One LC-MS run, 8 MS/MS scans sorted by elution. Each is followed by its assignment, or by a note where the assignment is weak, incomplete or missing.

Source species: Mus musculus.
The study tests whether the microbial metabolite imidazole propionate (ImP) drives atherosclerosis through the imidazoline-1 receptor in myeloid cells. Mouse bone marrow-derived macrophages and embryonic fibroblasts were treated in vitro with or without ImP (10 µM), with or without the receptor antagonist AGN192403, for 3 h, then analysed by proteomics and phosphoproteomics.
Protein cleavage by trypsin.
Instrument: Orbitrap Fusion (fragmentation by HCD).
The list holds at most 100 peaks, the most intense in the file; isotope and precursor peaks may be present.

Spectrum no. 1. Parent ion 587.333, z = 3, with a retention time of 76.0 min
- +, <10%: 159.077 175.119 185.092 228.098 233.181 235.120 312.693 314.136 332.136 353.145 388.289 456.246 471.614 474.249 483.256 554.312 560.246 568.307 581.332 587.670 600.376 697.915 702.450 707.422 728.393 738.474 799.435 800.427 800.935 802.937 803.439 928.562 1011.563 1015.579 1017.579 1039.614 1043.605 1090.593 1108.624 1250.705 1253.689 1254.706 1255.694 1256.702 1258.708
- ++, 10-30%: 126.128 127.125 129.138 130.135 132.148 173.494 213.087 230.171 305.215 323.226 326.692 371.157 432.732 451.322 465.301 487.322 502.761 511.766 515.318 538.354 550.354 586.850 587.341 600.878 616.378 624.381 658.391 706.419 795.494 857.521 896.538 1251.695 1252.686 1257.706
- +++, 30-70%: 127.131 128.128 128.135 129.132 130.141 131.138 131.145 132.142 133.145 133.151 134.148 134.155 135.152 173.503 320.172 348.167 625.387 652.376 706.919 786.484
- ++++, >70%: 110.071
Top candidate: (tmtpro)-Q(-nh3)VHPDTGISSK(tmtpro)
Probability: 75%
Peak labels:
451.32,y1
538.35,y2
625.39,y3
738.47,y4
795.49,y5
896.54,y6
1011.56,y7
1108.62,y8
515.32,b2
652.38,b3
326.69,b3++
432.73,b5++
483.26,b6++
511.77,b7++
568.31,b8++
474.25,b6-H2O++
502.76,b7-H2O++
487.32,a2
624.38,a3
581.33,parent-H2O+++
314.14,int. PDT
371.16,int. PDTG
110.07,immonium H
305.22,whole tag
126.13,reporter
127.13,reporter
127.13,reporter
128.13,reporter
128.14,reporter
129.13,reporter
129.14,reporter
130.14,reporter
130.14,reporter
131.14,reporter
131.15,reporter
132.14,reporter
132.15,reporter
133.15,reporter
133.15,reporter
134.15,reporter
134.16,reporter
135.15,reporter

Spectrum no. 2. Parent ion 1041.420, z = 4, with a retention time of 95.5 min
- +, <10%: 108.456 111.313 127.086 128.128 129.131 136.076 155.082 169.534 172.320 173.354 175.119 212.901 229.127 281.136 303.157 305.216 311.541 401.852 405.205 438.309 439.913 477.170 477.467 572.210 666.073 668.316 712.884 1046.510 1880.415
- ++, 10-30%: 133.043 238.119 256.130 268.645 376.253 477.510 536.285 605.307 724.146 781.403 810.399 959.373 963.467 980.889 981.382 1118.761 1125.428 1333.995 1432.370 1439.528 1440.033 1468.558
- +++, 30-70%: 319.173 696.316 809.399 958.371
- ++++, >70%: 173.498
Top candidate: (tmtpro)-AC(cam)C(cam)LPGTYGPDC(cam)QEC(cam)QGGSERPC(cam)SGN(deam)GYC(cam)SGDGSR picked at isotope +1
Probability: 90%
Peak labels:
175.12,y1
319.17,y3
958.37,y9
980.89,y19++
1439.53,y26++
376.25,b1
536.29,b2
696.32,b3
809.40,b4
963.47,b6
1046.51,b7-H2O
668.32,a3
781.40,a4
127.09,int. PG-CO
155.08,int. PG
238.12,int. PGT-H2O
256.13,int. PGT
133.04,immonium C(cam)
136.08,immonium Y
305.22,whole tag
128.13,reporter
129.13,reporter
810.40,b4 13C
959.37,y9 13C
981.38,y19++ 13C
1440.03,y26++ 13C

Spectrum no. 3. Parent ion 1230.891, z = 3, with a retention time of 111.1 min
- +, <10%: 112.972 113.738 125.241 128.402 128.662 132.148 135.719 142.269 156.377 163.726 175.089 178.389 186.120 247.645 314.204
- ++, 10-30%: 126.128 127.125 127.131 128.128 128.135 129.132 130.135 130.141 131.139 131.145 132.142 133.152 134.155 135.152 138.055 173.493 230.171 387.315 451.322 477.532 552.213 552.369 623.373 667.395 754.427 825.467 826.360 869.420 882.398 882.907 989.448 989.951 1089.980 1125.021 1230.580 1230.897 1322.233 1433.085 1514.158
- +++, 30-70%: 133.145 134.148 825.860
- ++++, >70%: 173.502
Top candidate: (tmtpro)-EEERDEEEEGNIVDAEAEEGDADASDTK(tmtpro) picked at isotope +1
Probability: 90%
Peak labels:
451.32,y1
552.37,y2
667.40,y3
754.43,y4
825.47,y5
825.86,b11++
882.40,b12++
989.45,b14++
126.13,reporter
127.13,reporter
127.13,reporter
128.13,reporter
128.14,reporter
129.13,reporter
130.14,reporter
130.14,reporter
131.14,reporter
131.15,reporter
132.14,reporter
132.15,reporter
133.15,reporter
133.15,reporter
134.15,reporter
134.16,reporter
135.15,reporter
826.36,b11++ 13C
882.91,b12++ 13C
989.95,b14++ 13C

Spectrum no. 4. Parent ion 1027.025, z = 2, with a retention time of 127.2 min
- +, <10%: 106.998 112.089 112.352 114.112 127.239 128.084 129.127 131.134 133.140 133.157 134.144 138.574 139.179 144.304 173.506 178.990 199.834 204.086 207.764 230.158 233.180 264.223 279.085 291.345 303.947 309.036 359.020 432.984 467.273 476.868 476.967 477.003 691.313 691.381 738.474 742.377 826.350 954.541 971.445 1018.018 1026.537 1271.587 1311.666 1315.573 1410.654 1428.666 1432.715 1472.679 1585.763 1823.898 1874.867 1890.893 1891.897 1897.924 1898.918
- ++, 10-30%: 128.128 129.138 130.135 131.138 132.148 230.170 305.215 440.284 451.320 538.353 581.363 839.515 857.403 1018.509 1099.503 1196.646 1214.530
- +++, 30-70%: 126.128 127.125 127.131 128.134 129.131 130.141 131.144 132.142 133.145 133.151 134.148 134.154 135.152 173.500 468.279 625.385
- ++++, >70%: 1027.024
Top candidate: no confident match

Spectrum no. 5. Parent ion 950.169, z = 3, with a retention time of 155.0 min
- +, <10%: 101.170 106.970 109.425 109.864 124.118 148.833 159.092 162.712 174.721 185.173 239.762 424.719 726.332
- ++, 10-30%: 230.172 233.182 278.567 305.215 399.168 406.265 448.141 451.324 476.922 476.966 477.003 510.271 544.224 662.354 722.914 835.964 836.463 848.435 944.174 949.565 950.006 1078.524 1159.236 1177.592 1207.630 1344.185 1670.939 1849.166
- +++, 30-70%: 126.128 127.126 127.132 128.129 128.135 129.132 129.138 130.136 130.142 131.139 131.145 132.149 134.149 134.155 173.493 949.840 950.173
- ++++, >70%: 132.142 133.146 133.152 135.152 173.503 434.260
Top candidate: (tmtpro)-EPMWETVPEEK(tmtpro)EESK(tmtpro)S picked at isotope +1
Probability: 90%
Peak labels:
722.91,y7++
835.96,y9++
1207.63,y15++
434.26,b1
662.35,b3
848.44,b4
1078.52,b6
1177.59,b7
406.27,a1
944.17,parent-NH3+++
949.84,parent+++
544.22,int. PMWE
159.09,immonium W
305.22,whole tag
126.13,reporter
127.13,reporter
127.13,reporter
128.13,reporter
128.14,reporter
129.13,reporter
129.14,reporter
130.14,reporter
130.14,reporter
131.14,reporter
131.15,reporter
132.14,reporter
132.15,reporter
133.15,reporter
133.15,reporter
134.15,reporter
134.16,reporter
135.15,reporter
836.46,y9++ 13C
950.17,parent+++ 13C

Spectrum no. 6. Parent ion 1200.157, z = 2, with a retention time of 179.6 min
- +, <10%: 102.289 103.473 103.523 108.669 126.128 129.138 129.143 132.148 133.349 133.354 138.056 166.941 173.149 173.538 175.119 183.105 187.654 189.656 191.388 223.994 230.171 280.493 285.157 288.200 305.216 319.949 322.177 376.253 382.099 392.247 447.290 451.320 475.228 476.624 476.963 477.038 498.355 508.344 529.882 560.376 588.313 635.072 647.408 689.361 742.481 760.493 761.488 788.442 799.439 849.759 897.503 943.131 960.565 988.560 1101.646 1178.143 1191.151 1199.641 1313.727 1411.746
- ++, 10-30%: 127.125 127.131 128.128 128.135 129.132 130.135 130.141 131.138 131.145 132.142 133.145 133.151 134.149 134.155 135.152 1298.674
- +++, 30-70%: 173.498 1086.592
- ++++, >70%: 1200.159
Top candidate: (tmtpro)-AALSLPETASC(cam)DEIQGK(tmtpro) picked at isotope +1
Probability: 75%
Peak labels:
451.32,y1
508.34,y2
376.25,b1
447.29,b2
560.38,b3
647.41,b4
760.49,b5
742.48,b5-H2O
1199.64,parent++
305.22,whole tag
126.13,reporter
127.13,reporter
127.13,reporter
128.13,reporter
128.14,reporter
129.13,reporter
129.14,reporter
129.14,reporter
130.14,reporter
130.14,reporter
131.14,reporter
131.15,reporter
132.14,reporter
132.15,reporter
133.15,reporter
133.15,reporter
134.15,reporter
134.16,reporter
135.15,reporter

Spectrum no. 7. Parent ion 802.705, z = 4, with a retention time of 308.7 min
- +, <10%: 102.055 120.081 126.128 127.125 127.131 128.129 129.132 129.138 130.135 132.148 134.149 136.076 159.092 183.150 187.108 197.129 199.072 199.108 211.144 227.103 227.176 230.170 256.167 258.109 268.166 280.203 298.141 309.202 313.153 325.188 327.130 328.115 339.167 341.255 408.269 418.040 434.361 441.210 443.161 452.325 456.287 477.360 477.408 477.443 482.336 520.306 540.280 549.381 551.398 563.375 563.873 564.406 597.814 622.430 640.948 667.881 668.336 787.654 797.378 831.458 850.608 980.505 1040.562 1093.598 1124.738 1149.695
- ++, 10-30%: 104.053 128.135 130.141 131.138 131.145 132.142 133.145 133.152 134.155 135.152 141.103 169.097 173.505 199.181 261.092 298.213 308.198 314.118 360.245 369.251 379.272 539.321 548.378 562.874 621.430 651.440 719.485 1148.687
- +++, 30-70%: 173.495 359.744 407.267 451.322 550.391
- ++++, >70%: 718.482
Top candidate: LIAALSTPSQQVQESVASC(cam)LPPLVPAVK(tmtpro)
Probability: 90%
Peak labels:
451.32,y1
550.39,y2
621.43,y3
718.48,y4
359.74,y4++
1124.74,y8
562.87,y8++
227.18,b2
298.21,b3
369.25,b4
482.34,b5
280.20,b3-H2O
1093.60,b11-NH3
199.18,a2
341.26,a4
141.10,int. PA-CO
169.10,int. PA
183.15,int. LP-CO
187.11,int. SV
197.13,int. VP
199.11,int. TP
211.14,int. LP
256.17,int. IAA
258.11,int. QE
268.17,int. VPA
308.20,int. LPP
313.15,int. PSQ
407.27,int. PPLV
441.21,int. PSQQ
540.28,int. PSQQV
668.34,int. PSQQVQ
102.06,immonium E
126.13,reporter
127.13,reporter
127.13,reporter
128.13,reporter
128.14,reporter
129.13,reporter
129.14,reporter
130.14,reporter
130.14,reporter
131.14,reporter
131.15,reporter
132.14,reporter
132.15,reporter
133.15,reporter
133.15,reporter
134.15,reporter
134.16,reporter
135.15,reporter
309.20,int. LPP 13C
360.25,y4++ 13C
408.27,int. PPLV 13C
452.33,y1 13C
551.40,y2 13C
563.38,y8++ 13C
563.87,y8++ 13C2
622.43,y3 13C
719.49,y4 13C

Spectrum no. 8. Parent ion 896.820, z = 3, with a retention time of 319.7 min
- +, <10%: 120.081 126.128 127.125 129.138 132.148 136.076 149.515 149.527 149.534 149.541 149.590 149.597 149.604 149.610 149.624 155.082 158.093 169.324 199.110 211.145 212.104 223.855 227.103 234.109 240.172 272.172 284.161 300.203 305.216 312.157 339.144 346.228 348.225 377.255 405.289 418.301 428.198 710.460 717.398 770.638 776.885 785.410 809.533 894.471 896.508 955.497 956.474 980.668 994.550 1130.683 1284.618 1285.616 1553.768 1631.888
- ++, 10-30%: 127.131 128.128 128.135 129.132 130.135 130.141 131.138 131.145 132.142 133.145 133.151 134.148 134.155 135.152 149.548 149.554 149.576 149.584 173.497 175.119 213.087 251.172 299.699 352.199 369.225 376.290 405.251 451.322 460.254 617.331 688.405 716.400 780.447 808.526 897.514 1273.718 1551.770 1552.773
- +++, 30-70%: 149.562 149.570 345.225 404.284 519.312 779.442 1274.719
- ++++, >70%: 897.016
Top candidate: (tmtpro)-VPPPLPDVP(ox)GIC(cam)MVDPEALPPR picked at isotope +2
Probability: 40%
Also possible: (tmtpro)-VPPPLP(ox)DVPGIC(cam)MVDPEALPPR picked at isotope +2 - 35%; (tmtpro)-VPPPLPDVPGIC(cam)M(ox)VDPEALPPR picked at isotope +2 - 15%
Localization is not certain.
Peak labels (first sequence):
175.12,y1
272.17,y2
369.23,y3
779.44,y7
894.47,y8
1284.62,y11
404.28,b1
808.53,b5
158.09,y1-NH3
352.20,y3-NH3
376.29,a1
284.16,int. P(ox)GI
312.16,int. PDV
405.25,int. PPPL
617.33,int. PPPLPD
305.22,whole tag
126.13,reporter
127.13,reporter
127.13,reporter
128.13,reporter
128.14,reporter
129.13,reporter
129.14,reporter
130.14,reporter
130.14,reporter
131.14,reporter
131.15,reporter
132.14,reporter
132.15,reporter
133.15,reporter
133.15,reporter
134.15,reporter
134.16,reporter
135.15,reporter
405.29,b1 13C
780.45,y7 13C
809.53,b5 13C
1285.62,y11 13C